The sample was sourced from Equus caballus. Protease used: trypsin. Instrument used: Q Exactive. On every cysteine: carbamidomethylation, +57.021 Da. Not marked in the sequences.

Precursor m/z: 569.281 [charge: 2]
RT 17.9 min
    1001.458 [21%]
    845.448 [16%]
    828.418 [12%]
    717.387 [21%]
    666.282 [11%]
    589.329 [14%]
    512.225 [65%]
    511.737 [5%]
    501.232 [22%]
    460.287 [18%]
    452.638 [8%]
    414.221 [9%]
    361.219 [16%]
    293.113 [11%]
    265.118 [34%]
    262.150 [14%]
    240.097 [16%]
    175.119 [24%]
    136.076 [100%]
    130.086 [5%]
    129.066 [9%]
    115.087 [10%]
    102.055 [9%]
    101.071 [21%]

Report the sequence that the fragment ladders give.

Converting the precursor at m/z 569.281 (2+) to neutral mass gives 1136.547 Da.

Reading from the C-terminal end, the y series starts at water plus a proton (19.018):
y1 175.119: +156.101 = R
y2 262.150: +87.031 = S
y3 361.219: +99.069 = V
y4 460.287: +99.068 = V
y5 589.329: +129.042 = E
y6 717.387: +128.058 = Q
y7 845.448: +128.061 = Q
Going from the last y ion to the whole peptide (MH+): 292.11 = possibly E + Y (order not shown)

Partial sequence: (292.11 Da)QQEVVSR.

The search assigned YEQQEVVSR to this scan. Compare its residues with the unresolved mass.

Gap 292.11 -> YE (292.106)
Total: 1136.546 Da calculated, 1136.547 Da from the precursor.

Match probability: 99%
Peaks accounted for: immonium Q 101.071, immonium E 102.055, immonium Y 136.076, y1 175.119, y2 262.150, a2 265.118, b2 293.113, y3 361.219, y7-H2O++ 414.221, y4 460.287, y5 589.329, y6 717.387, y7-NH3 828.418, y7 845.448